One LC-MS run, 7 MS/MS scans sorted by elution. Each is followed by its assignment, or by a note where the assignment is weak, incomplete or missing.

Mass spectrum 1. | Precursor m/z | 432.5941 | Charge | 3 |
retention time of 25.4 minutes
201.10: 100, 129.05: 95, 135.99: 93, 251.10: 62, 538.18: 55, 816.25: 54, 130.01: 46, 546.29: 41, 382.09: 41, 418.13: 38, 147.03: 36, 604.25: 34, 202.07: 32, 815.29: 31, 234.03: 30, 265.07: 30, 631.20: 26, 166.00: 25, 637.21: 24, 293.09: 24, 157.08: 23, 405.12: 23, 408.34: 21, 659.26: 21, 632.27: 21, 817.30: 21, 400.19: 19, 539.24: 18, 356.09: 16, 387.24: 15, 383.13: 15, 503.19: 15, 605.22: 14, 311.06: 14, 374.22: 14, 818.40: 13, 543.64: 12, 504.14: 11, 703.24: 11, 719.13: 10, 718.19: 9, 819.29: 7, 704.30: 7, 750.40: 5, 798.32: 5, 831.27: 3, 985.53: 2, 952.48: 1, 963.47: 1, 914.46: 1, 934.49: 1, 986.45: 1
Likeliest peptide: QT[Dehydrated]VAVGVIKGVDK (fair, 80%)
Peak identities: 129.05 = y_1-H2O+, 147.03 = y_1+, 293.09 = b_3-H2O+, 311.06 = b_3+, 382.09 = b_4+, 383.13 = b_4+ iso1, 408.34 = y_8++, 418.13 = y_4+, 538.18 = b_6+, 539.24 = b_6+ iso1, 546.29 = y_5+, 637.21 = b_7+, 659.26 = y_6+, 750.40 = b_8+, 798.32 = y_8-NH3+, 815.29 = y_8+, 914.46 = y_9+, 985.53 = y_10+, 986.45 = y_10+ iso1

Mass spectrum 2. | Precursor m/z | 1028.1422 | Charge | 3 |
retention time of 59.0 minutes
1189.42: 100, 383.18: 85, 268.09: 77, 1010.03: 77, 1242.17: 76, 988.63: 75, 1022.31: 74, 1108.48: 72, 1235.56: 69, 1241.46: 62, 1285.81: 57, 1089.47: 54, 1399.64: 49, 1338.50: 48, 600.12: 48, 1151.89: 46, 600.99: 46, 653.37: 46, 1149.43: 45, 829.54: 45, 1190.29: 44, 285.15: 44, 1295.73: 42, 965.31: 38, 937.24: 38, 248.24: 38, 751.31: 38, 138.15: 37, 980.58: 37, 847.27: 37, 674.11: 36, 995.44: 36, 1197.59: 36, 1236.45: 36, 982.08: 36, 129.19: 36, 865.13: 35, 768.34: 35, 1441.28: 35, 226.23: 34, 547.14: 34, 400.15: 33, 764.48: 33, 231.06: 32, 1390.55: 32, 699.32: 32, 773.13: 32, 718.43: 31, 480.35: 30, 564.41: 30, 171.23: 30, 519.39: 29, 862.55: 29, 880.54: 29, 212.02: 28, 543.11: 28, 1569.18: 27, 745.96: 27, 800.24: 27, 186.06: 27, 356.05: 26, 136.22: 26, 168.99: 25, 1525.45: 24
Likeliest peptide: QGVDLSANQDEESDQETFQLEINKDTK isolated at M+1 (tentative, 60%) or QGVDLSANQDEESDQETFQ[Deamidated]LEINKDTK (speculative, 15%) or QGVDLSAN[Deamidated]QDEESDQETFQLEINKDTK (speculative, 5%)
Either deamidation, or the instrument picked a heavier isotope.
Peak identities, taking the likeliest candidate: 168.99 = b_2-NH3+, 186.06 = b_2+, 248.24 = y_2+, 285.15 = b_3+, 400.15 = b_4+, 564.41 = y_14-H2O+++, 600.12 = b_6+, 718.43 = y_6+, 800.24 = b_15-H2O++ or b_15-NH3++, 847.27 = y_7+, 1149.43 = y_19++, 1235.56 = y_10+, 1236.45 = y_10+ iso1, 1241.46 = y_21++

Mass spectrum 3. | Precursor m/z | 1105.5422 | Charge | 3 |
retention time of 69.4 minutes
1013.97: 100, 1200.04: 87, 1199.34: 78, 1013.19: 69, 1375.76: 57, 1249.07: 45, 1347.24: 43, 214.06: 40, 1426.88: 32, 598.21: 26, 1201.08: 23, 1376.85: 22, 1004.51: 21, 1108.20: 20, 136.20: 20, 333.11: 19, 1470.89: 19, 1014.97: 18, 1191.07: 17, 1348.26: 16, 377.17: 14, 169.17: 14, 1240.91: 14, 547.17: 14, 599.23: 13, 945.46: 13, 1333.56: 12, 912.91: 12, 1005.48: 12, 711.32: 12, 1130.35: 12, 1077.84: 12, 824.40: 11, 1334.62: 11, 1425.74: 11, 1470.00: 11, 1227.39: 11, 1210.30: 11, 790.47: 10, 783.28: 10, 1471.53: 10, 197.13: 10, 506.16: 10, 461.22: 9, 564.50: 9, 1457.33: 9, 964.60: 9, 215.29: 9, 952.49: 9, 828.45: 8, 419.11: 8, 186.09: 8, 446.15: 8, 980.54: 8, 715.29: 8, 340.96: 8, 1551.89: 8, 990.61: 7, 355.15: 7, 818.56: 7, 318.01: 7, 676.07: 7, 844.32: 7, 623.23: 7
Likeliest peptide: VNYSTGPVVWGEPGTN[Deamidated]GQHAFYQLIHQGTR (tentative, 60%) or VNYSTGPVVWGEPGTNGQHAFYQLIHQGTR isolated at M+1 (speculative, 30%)
Source protein: Glucose-6-phosphate isomerase (gpi.L, A0A1L8GL32)
Peak identities, taking the likeliest candidate: 186.09 = a_2+, 197.13 = b_2-NH3+, 214.06 = b_2+, 333.11 = y_3+, 377.17 = b_3+, 446.15 = b_4-H2O+, 461.22 = y_4+, 547.17 = b_5-H2O+, 598.21 = y_5+, 599.23 = y_5+ iso1, 676.07 = y_18+++, 711.32 = y_6+, 824.40 = y_7+, 828.45 = y_14++, 952.49 = y_8+, 1004.51 = y_18-H2O++, 1013.19 = y_18++, 1077.84 = y_19++, 1200.04 = y_21++, 1249.07 = y_22++, 1333.56 = y_11+, 1334.62 = y_11+ iso1, 1347.24 = y_24++, 1375.76 = y_25++, 1470.00 = y_27++

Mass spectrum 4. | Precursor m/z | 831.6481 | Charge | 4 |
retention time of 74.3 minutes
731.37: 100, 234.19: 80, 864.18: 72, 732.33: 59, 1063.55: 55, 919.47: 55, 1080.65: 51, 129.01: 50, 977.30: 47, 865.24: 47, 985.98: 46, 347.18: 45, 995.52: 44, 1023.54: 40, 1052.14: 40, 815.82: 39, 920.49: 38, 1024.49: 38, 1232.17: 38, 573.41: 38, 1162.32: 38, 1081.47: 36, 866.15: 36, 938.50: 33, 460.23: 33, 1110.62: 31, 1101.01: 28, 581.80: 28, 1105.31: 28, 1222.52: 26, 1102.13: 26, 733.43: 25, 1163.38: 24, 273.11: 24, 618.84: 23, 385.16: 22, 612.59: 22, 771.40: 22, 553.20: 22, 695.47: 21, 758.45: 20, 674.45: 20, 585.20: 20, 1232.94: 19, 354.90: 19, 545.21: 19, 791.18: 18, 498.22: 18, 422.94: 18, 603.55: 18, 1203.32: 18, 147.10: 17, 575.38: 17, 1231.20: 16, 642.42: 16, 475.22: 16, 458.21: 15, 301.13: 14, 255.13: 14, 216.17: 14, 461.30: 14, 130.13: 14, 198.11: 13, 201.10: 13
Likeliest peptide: not identified

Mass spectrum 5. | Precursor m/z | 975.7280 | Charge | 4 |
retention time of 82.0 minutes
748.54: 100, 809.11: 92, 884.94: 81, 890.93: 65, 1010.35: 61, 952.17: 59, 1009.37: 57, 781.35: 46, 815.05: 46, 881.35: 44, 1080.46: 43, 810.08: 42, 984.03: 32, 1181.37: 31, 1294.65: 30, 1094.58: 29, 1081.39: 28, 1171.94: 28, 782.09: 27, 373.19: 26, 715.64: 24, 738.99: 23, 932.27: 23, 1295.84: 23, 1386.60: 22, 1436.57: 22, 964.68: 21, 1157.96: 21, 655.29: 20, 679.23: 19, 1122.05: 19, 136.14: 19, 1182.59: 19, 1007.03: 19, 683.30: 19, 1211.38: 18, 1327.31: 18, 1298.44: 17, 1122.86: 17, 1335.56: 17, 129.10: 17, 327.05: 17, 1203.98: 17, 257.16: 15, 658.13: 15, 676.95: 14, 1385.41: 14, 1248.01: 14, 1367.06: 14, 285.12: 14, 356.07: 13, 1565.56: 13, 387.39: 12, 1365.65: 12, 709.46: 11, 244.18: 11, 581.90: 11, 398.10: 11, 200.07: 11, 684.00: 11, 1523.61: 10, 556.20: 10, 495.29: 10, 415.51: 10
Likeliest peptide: IRDEERESQFGYVHGVSGPVVTASSMAGAAMYELVR isolated at M+1 (good, 90%)
PTMs: none
Molecular formula: C168H264N48O55S2
Source protein: V-type proton ATPase catalytic subunit A (atp6v1a.L, Q4KLX0)
Peak identities: 679.23 = y_5+, 748.54 = b_20+++, 781.35 = b_21+++ or b_6-H2O+, 815.05 = b_22+++, 881.35 = y_7+, 952.17 = b_16++, 1007.03 = b_29+++, 1009.37 = y_9+, 1080.46 = y_10+, 1081.39 = y_10+ iso1, 1122.05 = b_20++, 1171.94 = b_21++, 1211.38 = y_11+, 1298.44 = y_12+, 1335.56 = b_25-H2O++, 1385.41 = y_13+, 1436.57 = b_27-H2O++

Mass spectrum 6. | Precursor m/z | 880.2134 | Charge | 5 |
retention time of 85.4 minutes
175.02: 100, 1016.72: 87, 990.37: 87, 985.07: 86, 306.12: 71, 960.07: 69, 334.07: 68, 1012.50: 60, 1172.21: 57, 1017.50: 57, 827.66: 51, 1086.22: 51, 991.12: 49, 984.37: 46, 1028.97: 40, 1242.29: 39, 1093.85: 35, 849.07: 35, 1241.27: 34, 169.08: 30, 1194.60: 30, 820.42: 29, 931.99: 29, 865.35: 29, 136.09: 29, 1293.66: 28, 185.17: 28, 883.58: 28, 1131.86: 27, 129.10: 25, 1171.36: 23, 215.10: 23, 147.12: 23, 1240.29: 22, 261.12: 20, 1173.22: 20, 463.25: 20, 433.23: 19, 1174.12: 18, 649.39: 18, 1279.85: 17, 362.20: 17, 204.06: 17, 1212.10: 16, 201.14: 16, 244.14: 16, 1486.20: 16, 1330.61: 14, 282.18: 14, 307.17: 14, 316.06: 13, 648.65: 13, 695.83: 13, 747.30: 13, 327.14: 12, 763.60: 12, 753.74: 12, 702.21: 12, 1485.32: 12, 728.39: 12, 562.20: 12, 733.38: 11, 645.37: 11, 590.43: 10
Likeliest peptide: FWEVISDEHGIDPTGAYHGDSDLQLERIN[Deamidated]VYYNEATGGK (speculative, 30%) or FWEVISDEHGIDPTGAYHGDSDLQ[Deamidated]LERINVYYNEATGGK (speculative, 30%) or FWEVISDEHGIDPTGAYHGDSDLQLERINVYYN[Deamidated]EATGGK (speculative, 20%) or FWEVISDEHGIDPTGAYHGDSDLQLERINVYYNEATGGK isolated at M+1 (speculative, 5%)
Source protein: Tubulin beta-4 chain (tubb4, P30883)
Peak identities, taking the likeliest candidate: 129.10 = y_1-H2O+, 136.09 = immonium Y, 147.12 = y_1+, 204.06 = y_2+, 244.14 = y_3-NH3+, 261.12 = y_3+, 306.12 = a_2+, 316.06 = b_2-H2O+, 334.07 = b_2+, 362.20 = y_4+, 433.23 = y_5+, 463.25 = b_3+, 562.20 = y_6+ or b_4+, 763.60 = b_13++, 827.66 = y_22+++, 985.07 = y_17++, 1028.97 = y_28+++, 1086.22 = y_19++, 1172.21 = y_21++, 1485.32 = y_27++

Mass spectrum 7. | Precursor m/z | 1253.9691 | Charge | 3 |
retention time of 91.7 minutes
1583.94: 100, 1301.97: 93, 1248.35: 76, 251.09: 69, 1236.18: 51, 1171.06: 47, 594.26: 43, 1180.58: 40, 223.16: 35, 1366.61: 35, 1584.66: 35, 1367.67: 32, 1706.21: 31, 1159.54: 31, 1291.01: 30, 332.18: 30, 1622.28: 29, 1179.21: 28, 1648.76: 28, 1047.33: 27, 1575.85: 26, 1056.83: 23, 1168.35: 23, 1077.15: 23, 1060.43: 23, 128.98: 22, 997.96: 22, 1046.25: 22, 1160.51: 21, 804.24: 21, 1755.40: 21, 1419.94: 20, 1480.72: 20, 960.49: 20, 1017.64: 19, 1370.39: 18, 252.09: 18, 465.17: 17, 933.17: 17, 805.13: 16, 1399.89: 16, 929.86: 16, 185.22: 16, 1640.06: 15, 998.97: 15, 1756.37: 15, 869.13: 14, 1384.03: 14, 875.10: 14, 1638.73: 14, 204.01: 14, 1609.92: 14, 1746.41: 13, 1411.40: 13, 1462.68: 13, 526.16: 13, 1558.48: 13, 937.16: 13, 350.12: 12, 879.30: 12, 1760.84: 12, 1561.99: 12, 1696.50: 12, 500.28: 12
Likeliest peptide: HLVDEPQNLIKQN[Deamidated]CDQFEKLGEYGFQNALIVR (speculative, 30%) or HLVDEPQNLIKQ[Deamidated]NCDQFEKLGEYGFQNALIVR (speculative, 25%) or HLVDEPQNLIKQNCDQFEKLGEYGFQNALIVR isolated at M+1 (speculative, 10%) or HLVDEPQ[Deamidated]NLIKQNCDQFEKLGEYGFQNALIVR (speculative, 10%)
Peak identities, taking the likeliest candidate: 223.16 = a_2+, 251.09 = b_2+, 332.18 = b_3-H2O+, 350.12 = b_3+, 465.17 = b_4+, 500.28 = y_4+, 594.26 = b_5+, 869.13 = y_15++, 875.10 = b_15++, 929.86 = b_16-H2O++, 960.49 = y_8+, 997.96 = y_17-NH3++ or y_17-H2O++, 1017.64 = y_9+, 1077.15 = b_18++, 1159.54 = b_10+, 1160.51 = b_10+ iso1, 1180.58 = y_10+, 1291.01 = b_22++, 1366.61 = y_12+, 1367.67 = y_12+ iso1, 1583.94 = y_27++, 1648.76 = y_28++, 1706.21 = y_29++, 1746.41 = y_30-H2O++, 1755.40 = y_30++

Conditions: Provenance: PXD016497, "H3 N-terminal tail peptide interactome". In terms of species, the sample is from Xenopus laevis. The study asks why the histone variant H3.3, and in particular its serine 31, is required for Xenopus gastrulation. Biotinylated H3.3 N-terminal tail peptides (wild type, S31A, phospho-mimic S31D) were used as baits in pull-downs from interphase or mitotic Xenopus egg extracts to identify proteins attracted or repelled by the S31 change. The sample: material: egg extract; extract: biotinylated H3.3 N-terminal tail peptide pull-down, streptavidin beads. Proteolysis: trypsin. Setup: Orbitrap Fusion, HCD. Fragment tolerance: 0.5 m/z.